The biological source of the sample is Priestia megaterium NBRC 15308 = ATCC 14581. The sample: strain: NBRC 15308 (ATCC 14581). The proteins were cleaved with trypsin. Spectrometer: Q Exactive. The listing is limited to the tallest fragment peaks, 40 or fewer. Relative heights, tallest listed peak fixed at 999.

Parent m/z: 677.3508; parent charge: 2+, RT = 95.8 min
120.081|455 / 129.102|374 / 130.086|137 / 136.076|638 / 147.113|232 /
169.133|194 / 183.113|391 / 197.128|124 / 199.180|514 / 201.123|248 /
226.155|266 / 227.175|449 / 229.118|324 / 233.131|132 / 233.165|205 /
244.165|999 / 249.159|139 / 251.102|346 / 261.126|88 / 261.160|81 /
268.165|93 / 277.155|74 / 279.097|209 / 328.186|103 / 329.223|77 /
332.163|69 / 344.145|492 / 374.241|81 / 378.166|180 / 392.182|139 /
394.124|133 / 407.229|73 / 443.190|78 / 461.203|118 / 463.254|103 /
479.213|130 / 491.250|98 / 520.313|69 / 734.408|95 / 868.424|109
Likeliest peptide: LDDYIVDYIPK - very high, 99%
Elemental formula: C64H96N12O20
Mass error: +0.5 ppm
Share of listed intensity explained: 51%
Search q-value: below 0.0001
Taxon: Priestia megaterium
Peak annotations: 147.113 = y1 | 244.165 = y2 | 520.313 = y4 | 734.408 = y6 | 229.118 = b2 | 344.145 = b3 | 129.102 = y1-H2O | 130.086 = y1-NH3 | 226.155 = y2-H2O | 201.123 = a2 | 328.186 = internal IVD | 378.166 = internal VDY | 392.182 = internal DYI | 394.124 = internal DDY | 491.250 = internal DYIV | 136.076 = imm. Y